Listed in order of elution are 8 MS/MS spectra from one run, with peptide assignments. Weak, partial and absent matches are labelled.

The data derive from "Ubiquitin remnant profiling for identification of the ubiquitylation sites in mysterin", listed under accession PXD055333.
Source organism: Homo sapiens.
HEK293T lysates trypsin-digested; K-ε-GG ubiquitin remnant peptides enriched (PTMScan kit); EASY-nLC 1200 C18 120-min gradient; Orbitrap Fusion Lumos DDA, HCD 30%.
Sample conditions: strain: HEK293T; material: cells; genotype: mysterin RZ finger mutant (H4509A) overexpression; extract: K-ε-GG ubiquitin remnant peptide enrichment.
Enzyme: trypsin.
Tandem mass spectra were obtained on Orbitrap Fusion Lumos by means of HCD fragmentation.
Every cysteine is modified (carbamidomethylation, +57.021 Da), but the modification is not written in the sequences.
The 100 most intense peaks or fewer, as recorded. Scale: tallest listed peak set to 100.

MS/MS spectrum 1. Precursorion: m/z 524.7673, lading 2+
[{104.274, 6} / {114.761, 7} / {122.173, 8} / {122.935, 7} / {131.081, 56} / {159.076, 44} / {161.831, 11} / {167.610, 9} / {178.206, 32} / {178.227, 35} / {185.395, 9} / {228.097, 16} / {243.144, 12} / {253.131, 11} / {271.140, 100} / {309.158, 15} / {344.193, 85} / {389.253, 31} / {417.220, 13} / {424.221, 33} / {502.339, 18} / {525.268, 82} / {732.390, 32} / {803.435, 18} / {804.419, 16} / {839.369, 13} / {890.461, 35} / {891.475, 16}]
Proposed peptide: SASADDIK[GG]K (65%); or SASADDIKK[GG] (35%)
Localization is not certain.
Identified fragments (first sequence): 389.25 y2, 502.34 y3, 732.39 y5, 803.44 y6, 890.46 y7, 159.08 b2, 228.10 b3-H2O, 131.08 a2

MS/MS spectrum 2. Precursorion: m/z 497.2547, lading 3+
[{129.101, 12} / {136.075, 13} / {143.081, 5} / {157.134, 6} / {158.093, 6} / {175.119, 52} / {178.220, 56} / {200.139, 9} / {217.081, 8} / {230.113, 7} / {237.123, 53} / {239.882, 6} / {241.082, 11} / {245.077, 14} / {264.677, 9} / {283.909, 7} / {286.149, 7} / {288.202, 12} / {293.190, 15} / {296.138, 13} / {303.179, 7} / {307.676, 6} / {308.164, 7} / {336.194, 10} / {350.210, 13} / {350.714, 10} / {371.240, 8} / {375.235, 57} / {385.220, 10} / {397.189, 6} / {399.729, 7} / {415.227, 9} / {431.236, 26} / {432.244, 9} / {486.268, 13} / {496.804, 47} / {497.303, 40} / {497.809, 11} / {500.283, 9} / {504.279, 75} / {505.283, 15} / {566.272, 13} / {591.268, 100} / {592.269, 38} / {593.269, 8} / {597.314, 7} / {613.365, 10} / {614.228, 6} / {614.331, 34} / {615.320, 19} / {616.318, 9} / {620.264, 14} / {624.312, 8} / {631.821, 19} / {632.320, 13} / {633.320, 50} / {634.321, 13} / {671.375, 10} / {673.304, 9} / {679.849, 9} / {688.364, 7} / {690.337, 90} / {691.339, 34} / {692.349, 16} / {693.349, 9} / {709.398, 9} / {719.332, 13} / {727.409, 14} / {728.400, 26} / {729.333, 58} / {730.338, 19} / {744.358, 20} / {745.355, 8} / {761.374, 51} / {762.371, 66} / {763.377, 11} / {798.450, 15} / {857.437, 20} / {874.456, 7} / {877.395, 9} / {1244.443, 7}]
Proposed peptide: K[GG]KELDEEESIR (65%); or KK[GG]ELDEEESIR (35%)
Localization is not certain.
Identified fragments (first sequence): 175.12 y1, 288.20 y2, 375.24 y3, 504.28 y4, 633.32 y5, 762.37 y6, 877.40 y7, 624.31 y10++, 371.24 b2, 500.28 b3, 613.37 b4, 728.40 b5, 857.44 b6, 158.09 y1-NH3, 486.27 y4-H2O, 615.32 y5-H2O, 308.16 y5-H2O++, 744.36 y6-H2O, 505.28 y4 13C, 616.32 y5-H2O 13C, 634.32 y5 13C, 745.36 y6-H2O 13C, 763.38 y6 13C

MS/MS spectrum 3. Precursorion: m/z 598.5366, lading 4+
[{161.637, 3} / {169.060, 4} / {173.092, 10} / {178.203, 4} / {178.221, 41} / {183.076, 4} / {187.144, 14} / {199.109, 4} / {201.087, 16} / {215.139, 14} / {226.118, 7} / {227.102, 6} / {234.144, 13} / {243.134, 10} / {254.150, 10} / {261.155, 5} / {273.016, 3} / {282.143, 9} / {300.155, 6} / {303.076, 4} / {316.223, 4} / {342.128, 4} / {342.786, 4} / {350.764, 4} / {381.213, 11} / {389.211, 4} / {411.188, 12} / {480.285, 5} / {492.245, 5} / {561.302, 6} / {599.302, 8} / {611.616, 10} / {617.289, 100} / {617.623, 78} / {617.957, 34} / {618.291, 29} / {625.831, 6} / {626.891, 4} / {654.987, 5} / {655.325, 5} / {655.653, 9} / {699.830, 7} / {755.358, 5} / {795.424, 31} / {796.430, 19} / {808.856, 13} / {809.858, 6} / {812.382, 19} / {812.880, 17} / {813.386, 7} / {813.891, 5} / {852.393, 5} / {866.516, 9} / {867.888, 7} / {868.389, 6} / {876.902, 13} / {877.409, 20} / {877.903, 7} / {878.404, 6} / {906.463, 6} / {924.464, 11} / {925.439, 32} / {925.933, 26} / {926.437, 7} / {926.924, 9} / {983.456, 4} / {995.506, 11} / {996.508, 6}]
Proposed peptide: EGLELPEDEEEKK[GG]KMEESK (35%); or EGLELPEDEEEK[GG]KKMEESK (30%); or EGLELPEDEEEKKK[GG]MEESK (20%); or EGLELPEDEEEKKKMEESK[GG] (15%)
Localization is not certain.
Identified fragments (first sequence): 234.14 y2, 561.30 y8++, 625.83 y9++, 812.38 y12++, 876.90 y13++, 925.44 y14++, 617.29 y14+++, 654.99 y15+++, 300.16 b3, 699.83 b12++, 173.09 y3-H2O++, 867.89 y13-H2O++, 169.06 b2-H2O, 282.14 b3-H2O, 411.19 b4-H2O, 199.11 internal PE-CO, 215.14 internal LE-CO, 227.10 internal PE, 243.13 internal LE, 342.13 internal PED, 617.62 y14+++ 13C, 617.96 y14+++ 13C2, 618.29 y14+++ 13C3, 655.33 y15+++ 13C, 812.88 y12++ 13C, 813.39 y12++ 13C2, 813.89 y12++ 13C3, 868.39 y13-H2O++ 13C, 877.41 y13++ 13C, 925.93 y14++ 13C, 926.44 y14++ 13C2

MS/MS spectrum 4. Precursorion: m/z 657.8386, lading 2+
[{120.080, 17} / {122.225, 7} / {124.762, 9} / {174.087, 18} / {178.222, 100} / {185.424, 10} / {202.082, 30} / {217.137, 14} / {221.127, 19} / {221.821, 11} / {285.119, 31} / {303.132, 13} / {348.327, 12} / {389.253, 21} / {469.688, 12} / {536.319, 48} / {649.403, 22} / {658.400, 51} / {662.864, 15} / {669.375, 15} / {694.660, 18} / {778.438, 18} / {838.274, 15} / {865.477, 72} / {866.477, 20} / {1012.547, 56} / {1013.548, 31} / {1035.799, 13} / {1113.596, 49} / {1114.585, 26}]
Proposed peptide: NSTFSEIFK[GG]K (60%); or NSTFSEIFKK[GG] (35%)
Localization is not certain.
Identified fragments (first sequence): 389.25 y2, 536.32 y3, 649.40 y4, 778.44 y5, 865.48 y6, 1012.55 y7, 1113.60 y8, 202.08 b2, 303.13 b3, 285.12 b3-H2O, 174.09 a2, 120.08 imm F, 866.48 y6 13C, 1013.55 y7 13C

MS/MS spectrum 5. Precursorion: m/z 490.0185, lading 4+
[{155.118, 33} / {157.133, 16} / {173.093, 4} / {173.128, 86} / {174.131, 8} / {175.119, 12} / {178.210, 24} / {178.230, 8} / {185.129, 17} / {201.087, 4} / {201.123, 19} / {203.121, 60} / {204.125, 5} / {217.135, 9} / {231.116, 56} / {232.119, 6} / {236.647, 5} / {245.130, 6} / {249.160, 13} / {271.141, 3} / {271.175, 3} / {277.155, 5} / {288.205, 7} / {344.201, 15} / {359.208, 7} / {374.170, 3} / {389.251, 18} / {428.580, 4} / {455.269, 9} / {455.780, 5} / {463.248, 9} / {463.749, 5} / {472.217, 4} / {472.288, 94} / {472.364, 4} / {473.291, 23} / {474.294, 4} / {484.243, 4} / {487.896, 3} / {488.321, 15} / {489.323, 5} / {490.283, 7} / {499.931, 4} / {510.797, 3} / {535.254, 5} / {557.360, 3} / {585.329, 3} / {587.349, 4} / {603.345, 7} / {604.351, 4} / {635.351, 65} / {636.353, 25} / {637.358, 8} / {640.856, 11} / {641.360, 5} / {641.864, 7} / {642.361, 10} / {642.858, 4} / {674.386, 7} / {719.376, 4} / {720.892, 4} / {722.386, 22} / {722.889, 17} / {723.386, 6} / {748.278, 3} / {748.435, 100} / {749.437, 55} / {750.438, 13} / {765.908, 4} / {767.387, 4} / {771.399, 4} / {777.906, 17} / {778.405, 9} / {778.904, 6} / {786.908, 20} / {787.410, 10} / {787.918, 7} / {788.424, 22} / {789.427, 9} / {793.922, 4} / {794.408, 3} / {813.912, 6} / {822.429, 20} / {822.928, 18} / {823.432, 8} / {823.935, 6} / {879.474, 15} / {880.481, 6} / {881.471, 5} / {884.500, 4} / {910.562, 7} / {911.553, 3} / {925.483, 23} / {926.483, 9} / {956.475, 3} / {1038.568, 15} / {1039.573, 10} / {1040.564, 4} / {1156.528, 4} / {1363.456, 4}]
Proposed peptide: SILAEYK[GG]IHNADVTLR (99%)
Elemental formula: C86H141N25O27
Residues whose order the peaks leave open: S1-I2
Identified fragments: 175.12 y1, 288.21 y2, 389.25 y3, 488.32 y4, 603.35 y5, 674.39 y6, 788.42 y7, 925.48 y8, 463.25 y8++, 1038.57 y9, 640.86 y10++, 722.39 y11++, 786.91 y12++, 822.43 y13++, 201.12 b2, 271.18 y2-NH3, 771.40 y7-NH3, 777.91 y12-H2O++, 813.91 y13-NH3++, 173.13 a2, 535.25 internal EYK[GG], 174.13 a2 13C, 463.75 y8++ 13C, 489.32 y4 13C, 604.35 y5 13C, 641.36 y10++ 13C, 641.86 y10++ 13C2, 642.36 y10++ 13C3, 722.89 y11++ 13C, 723.39 y11++ 13C2, 778.41 y12-H2O++ 13C, 778.90 y12-H2O++ 13C2, 787.41 y12++ 13C, 787.92 y12++ 13C2, 789.43 y7 13C, 822.93 y13++ 13C, 823.43 y13++ 13C2, 823.94 y13++ 13C3, 926.48 y8 13C, 1039.57 y9 13C

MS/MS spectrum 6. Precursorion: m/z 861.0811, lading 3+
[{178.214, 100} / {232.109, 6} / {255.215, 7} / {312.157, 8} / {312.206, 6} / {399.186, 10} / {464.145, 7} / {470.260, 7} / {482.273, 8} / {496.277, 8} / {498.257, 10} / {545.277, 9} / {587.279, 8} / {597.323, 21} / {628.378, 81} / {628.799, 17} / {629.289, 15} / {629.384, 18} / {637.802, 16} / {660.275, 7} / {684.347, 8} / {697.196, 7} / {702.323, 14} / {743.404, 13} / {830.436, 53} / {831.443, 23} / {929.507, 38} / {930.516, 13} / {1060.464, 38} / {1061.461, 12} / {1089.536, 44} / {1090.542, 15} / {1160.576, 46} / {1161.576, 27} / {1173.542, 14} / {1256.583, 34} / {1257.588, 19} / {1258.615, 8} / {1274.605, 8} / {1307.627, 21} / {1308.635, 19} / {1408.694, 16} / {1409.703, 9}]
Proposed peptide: TPAEVVSTCDITFACVSDPK[GG]AAK (98%)
Elemental formula: C109H177N29O39S2
Residues whose order the peaks leave open: T1-E4, T8-D10, P19-K23
Identified fragments: 628.38 y5, 743.40 y6, 830.44 y7, 929.51 y8, 1089.54 y9, 545.28 y9++, 1160.58 y10, 1307.63 y11, 1408.69 y12, 399.19 b4, 498.26 b5, 597.32 b6, 684.35 b7, 1060.46 b10, 1173.54 b11, 1274.61 b12, 1256.58 b12-H2O, 470.26 a5, 464.15 internal STCD, 482.27 internal PK[GG]AA, 496.28 internal PAEVV, 629.38 y5 13C, 831.44 y7 13C, 930.52 y8 13C, 1061.46 b10 13C, 1090.54 y9 13C, 1161.58 y10 13C, 1257.59 b12-H2O 13C, 1308.64 y11 13C, 1409.70 y12 13C

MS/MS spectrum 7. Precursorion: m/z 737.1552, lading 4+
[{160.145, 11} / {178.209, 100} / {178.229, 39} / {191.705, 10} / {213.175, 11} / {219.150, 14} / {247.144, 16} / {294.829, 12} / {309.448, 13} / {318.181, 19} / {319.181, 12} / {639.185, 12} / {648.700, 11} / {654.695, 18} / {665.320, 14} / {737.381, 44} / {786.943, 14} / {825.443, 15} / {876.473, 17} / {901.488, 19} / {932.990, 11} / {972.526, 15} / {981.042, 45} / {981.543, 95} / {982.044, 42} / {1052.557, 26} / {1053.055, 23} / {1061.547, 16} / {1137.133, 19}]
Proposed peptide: VFAIQDPTLPLTSYK[GG]QELEELKIR (40%); or VFAIQDPTLPLTSYKQELEELK[GG]IR (20%)
Localization is not certain.
Identified fragments (first sequence): 825.44 y12++, 981.04 y15++, 247.14 b2, 318.18 b3, 972.53 y15-NH3++, 219.15 a2, 981.54 y15++ 13C, 982.04 y15++ 13C2

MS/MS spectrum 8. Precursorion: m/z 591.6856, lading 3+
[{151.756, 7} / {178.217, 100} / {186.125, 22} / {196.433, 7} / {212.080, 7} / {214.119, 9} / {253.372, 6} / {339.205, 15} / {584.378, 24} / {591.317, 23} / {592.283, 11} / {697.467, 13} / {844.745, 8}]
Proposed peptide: NVNVFK[GG]FIIPQIVK (60%)
Identified fragments: 584.38 y5, 697.47 y6, 214.12 b2, 186.13 a2, 339.21 internal IPQ